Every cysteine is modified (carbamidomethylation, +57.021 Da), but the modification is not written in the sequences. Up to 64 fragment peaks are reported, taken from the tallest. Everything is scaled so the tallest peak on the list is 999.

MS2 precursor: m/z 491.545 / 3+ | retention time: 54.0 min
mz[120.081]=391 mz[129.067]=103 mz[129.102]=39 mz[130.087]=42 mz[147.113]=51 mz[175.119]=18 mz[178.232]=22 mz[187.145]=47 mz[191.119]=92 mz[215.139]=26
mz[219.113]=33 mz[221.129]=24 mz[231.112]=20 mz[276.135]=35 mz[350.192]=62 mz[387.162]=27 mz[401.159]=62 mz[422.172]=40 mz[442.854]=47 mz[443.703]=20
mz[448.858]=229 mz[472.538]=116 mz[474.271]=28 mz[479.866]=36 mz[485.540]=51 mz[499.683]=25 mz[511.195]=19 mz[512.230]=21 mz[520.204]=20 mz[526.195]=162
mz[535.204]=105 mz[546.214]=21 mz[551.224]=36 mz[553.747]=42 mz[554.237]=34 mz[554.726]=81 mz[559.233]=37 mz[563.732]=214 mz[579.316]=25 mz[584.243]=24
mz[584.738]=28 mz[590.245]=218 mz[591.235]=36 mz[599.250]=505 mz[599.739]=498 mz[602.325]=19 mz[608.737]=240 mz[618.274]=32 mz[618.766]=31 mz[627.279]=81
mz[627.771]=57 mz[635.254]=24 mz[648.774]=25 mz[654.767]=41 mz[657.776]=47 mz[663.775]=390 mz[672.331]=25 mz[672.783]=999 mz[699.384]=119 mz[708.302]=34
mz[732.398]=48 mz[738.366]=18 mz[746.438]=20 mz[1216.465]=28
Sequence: GAFASLSELHCDK and a calcium ion in place of two protons (+37.947 Da), position not fixed by the fragments
Estimated confidence: strong, 90%
Annotated peaks:
  120.08 imm F
  129.07 b2
  129.10 y1-H2O
  130.09 y1-NH3
  147.11 y1
  191.12 internal AF-CO
  219.11 internal AF
  276.14 b3
  422.17 y3
  448.86 y11^3+
  472.54 y12^3+
  485.54 p-H2O^3+
  554.73 y9-H2O^2+
  559.23 y4
  563.73 y9^2+
  590.25 y10-H2O^2+
  599.25 y10^2+
  663.78 y11-H2O^2+
  672.78 y11^2+
  708.30 y12^2+

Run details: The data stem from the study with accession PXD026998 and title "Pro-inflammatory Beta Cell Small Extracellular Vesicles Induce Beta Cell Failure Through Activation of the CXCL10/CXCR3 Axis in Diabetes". Species of origin: Mus musculus. Recorded for this sample: strain: MIN6; material: small extracellular vesicles from beta cells; treatment: pro-inflammatory cytokines. Digested with trypsin. The instrument in this experiment was Orbitrap Fusion Lumos; ions were fragmented by HCD.